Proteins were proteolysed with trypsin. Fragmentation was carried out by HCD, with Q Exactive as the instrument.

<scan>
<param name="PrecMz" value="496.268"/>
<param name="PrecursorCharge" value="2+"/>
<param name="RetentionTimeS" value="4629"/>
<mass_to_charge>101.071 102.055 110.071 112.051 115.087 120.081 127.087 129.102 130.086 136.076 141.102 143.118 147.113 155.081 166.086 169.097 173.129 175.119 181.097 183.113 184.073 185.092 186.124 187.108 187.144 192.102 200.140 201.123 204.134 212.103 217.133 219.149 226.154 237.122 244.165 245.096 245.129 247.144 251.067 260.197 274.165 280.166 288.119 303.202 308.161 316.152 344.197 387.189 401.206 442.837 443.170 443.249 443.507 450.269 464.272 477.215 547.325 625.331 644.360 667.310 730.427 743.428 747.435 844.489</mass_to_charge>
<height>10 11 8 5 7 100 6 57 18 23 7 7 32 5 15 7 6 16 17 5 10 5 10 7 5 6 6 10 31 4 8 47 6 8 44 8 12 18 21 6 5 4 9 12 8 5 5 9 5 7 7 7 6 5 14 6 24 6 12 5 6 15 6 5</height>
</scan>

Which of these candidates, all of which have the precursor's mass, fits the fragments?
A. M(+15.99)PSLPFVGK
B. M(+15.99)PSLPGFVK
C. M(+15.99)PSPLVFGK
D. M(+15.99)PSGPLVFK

Candidate A, M(+15.99)PSLPFVGK.

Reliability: 99%
Peak annotations: {"120.08": "imm F", "129.10": "y1-H2O", "130.09": "y1-NH3", "147.11": "y1", "181.10": "b2-CH4SO", "186.12": "y2-H2O", "187.11": "y2-NH3", "204.13": "y2", "245.10": "b2", "274.17": "y5 2+", "303.20": "y3", "344.20": "int. PFV", "450.27": "y4", "547.33": "y5", "625.33": "b6-CH4SO", "747.44": "y7", "844.49": "y8"}